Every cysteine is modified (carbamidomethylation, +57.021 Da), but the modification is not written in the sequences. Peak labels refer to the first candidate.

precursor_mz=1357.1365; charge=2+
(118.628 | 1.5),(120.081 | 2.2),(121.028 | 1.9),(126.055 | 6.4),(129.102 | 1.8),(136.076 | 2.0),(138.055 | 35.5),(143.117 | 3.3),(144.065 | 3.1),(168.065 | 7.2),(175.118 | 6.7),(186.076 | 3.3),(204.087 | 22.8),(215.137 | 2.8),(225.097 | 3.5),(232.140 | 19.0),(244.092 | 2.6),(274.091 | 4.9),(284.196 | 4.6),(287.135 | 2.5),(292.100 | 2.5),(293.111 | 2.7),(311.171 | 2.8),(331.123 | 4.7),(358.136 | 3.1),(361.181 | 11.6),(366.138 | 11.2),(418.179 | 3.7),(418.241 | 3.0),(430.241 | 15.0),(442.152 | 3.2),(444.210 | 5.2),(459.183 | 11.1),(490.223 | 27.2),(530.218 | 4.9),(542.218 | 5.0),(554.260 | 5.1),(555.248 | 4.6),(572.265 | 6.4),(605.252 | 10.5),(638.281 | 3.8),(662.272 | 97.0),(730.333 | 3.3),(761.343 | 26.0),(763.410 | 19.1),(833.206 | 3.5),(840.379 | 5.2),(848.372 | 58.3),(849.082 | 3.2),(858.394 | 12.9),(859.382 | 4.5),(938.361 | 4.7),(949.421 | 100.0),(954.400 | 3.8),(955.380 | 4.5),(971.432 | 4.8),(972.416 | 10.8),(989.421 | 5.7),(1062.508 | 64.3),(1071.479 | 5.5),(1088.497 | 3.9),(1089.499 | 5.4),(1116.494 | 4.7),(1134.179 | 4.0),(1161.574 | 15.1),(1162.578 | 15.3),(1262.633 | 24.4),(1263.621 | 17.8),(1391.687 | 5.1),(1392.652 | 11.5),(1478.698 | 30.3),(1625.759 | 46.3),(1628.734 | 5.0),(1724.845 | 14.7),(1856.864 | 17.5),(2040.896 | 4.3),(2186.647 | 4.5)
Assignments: {"y9": 949.421, "y6": 662.272, "y10": 1062.508, "y8": 848.372, "y15": 1625.759, "y14": 1478.698, "y4": 490.223, "y7": 761.343, "y12": 1262.633, "y2": 232.140, "y11 13C": 1162.578, "y11": 1161.574, "y16": 1724.845, "b8": 858.394, "y3": 361.181, "internal-TNN(deam)Q": 459.183, "b9-NH3": 972.416, "y5": 605.252, "y1": 175.118, "b5": 572.265, "b9": 989.421, "b10-NH3": 1071.479, "b4": 444.210, "b8-H2O": 840.379, "b5-H2O": 554.260, "b9-H2O": 971.432, "internal-TNN(deam)": 331.123, "b5-NH3": 555.248, "b10": 1088.497, "b7": 730.333, "internal-NN(deam)Q": 358.136, "b3-H2O": 311.171, "b2": 215.137, "internal-N(deam)Q": 244.092, "internal-QTG": 287.135, "imm(F)": 120.081}
Call: ITNN(deam)QTGQMVFSETVITSVGDEEGR (prob. 0.90); ITN(deam)NQTGQMVFSETVITSVGDEEGR (prob. 0.05)
Elemental formula: C112H181N31O45S
Mass error: +1.3 ppm
Bonds covered: 20 of 24
From protein: Dickkopf-related protein 3 (DKK3, Q9UBP4)
Location: 118-142
Organism: Homo sapiens
Measured neutral mass: 2712.258 Da
Residues whose order the peaks leave open: I1-T2, N3-N4, T6-G7, S12-E13

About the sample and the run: Sampled organism(s): Homo sapiens. Digestion protease: trypsin. Fragmented by HCD.